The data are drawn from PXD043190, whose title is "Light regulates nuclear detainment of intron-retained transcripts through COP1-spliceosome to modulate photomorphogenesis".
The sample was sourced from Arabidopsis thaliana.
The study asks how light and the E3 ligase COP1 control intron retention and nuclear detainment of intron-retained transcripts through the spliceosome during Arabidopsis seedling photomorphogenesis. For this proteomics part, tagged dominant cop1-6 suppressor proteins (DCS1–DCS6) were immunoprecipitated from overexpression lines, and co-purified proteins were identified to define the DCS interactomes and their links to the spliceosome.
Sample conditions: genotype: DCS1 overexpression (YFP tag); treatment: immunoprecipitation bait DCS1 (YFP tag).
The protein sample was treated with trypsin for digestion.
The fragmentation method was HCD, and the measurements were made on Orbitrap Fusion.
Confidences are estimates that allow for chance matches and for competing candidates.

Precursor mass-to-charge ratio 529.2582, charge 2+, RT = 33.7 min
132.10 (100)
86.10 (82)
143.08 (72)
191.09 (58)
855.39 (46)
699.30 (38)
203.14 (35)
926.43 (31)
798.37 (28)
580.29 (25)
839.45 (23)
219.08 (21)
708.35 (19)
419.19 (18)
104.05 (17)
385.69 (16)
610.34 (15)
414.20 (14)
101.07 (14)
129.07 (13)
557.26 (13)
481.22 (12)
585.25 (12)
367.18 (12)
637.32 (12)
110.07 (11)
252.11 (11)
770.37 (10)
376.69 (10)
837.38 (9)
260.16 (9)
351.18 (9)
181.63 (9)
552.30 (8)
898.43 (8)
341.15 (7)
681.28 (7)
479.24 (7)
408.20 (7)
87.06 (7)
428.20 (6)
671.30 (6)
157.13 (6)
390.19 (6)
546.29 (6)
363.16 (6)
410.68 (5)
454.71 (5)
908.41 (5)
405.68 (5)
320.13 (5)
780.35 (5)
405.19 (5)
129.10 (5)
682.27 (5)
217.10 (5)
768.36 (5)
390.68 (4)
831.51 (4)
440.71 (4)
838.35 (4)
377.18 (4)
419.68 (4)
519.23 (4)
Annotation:
y1: 132.10
y2: 203.14
y3: 260.16
y6: 610.34
y8: 839.45
b2: 219.08
b3: 320.13
b5: 585.25
b6: 699.30
b7: 798.37
b8: 855.39
b8++: 428.20
b9: 926.43
b6-H2O: 681.28
b6-NH3: 682.27
b6-H2O++: 341.15
b7-H2O++: 390.68
b8-H2O: 837.38
b8-H2O++: 419.19
b8-NH3++: 419.68
b9-H2O: 908.41
b9-H2O++: 454.71
a2: 191.09
a5: 557.26
a6: 671.30
a7: 770.37
a9: 898.43
internal-GA: 129.07
internal-HN: 252.11
internal-HNV: 351.18
internal-TQH: 367.18
internal-HNVG: 408.20
internal-QHNV: 479.24
internal-TQHN: 481.22
L/I immonium: 86.10
N immonium: 87.06
Q immonium: 101.07
M immonium: 104.05
H immonium: 110.07
Candidates, best first: {"SMTQHNVGAL": "99%"}
PTMs: none; Bond coverage: 8 of 9; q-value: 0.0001; Measured neutral mass: 1056.502 Da; Peptide ends: one end was not made by the enzyme; Order not shown by the fragments: S1-M2